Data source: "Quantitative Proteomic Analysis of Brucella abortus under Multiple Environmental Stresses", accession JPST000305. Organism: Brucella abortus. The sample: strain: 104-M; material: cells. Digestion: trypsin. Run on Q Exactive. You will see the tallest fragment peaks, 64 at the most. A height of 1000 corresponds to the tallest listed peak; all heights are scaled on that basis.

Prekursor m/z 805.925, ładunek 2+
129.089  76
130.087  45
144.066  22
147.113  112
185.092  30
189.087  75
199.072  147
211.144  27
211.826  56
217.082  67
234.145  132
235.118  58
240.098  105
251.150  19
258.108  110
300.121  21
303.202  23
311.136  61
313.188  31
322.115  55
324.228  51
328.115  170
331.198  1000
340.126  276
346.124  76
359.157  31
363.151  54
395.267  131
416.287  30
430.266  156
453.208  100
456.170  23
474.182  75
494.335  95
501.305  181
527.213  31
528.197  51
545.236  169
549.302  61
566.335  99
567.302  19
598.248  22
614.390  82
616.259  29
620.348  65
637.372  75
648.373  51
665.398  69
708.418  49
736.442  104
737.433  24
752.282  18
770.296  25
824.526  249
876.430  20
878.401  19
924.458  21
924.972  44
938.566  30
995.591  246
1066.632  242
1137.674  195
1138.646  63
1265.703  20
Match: DTEQAAGNPLIAVPSK
Assignment confidence: secure, 99%
Modified residues: none
Monoisotopic mass: 1609.8312 Da
Protein's organism: Brucella abortus
Order not shown by the fragments: D1-T2, P9-L10
Explained peaks:
129.089  76 (n/a)
130.087  45 (y1-NH3)
144.066  22 (n/a)
147.113  112 (y1)
185.092  30 (int. PS)
189.087  75 (a2)
199.072  147 (b2-H2O)
211.144  27 (int. PL)
211.826  56 (n/a)
217.082  67 (b2)
234.145  132 (y2)
235.118  58 (n/a)
240.098  105 (int. EQ-H2O)
251.150  19 (n/a)
258.108  110 (int. EQ)
300.121  21 (n/a)
303.202  23 (n/a)
311.136  61 (n/a)
313.188  31 (y3-H2O)
322.115  55 (n/a)
324.228  51 (int. PLI)
328.115  170 (b3-H2O)
331.198  1000 (y3)
340.126  276 (n/a)
346.124  76 (b3)
359.157  31 (int. TEQ)
363.151  54 (n/a)
395.267  131 (int. PLIA)
416.287  30 (n/a)
430.266  156 (y4)
453.208  100 (n/a)
456.170  23 (b4-H2O)
474.182  75 (b4)
494.335  95 (int. PLIAV)
501.305  181 (y5)
527.213  31 (b5-H2O)
528.197  51 (b5-NH3)
545.236  169 (n/a)
549.302  61 (n/a)
566.335  99 (n/a)
567.302  19 (n/a)
598.248  22 (b6-H2O)
614.390  82 (y6)
616.259  29 (b6)
620.348  65 (n/a)
637.372  75 (n/a)
648.373  51 (n/a)
665.398  69 (n/a)
708.418  49 (n/a)
736.442  104 (n/a)
737.433  24 (n/a)
752.282  18 (n/a)
770.296  25 (b8-NH3)
824.526  249 (y8)
876.430  20 (n/a)
878.401  19 (n/a)
924.458  21 (n/a)
924.972  44 (n/a)
938.566  30 (y9)
995.591  246 (y10)
1066.632  242 (y11)
1137.674  195 (y12)
1138.646  63 (n/a)
1265.703  20 (n/a)
Probably mixed in: SDHIIPHFQNDAGHNAIEIGVK [z=3] - y3 303.20, b3 340.13, y4 416.29, b4 453.21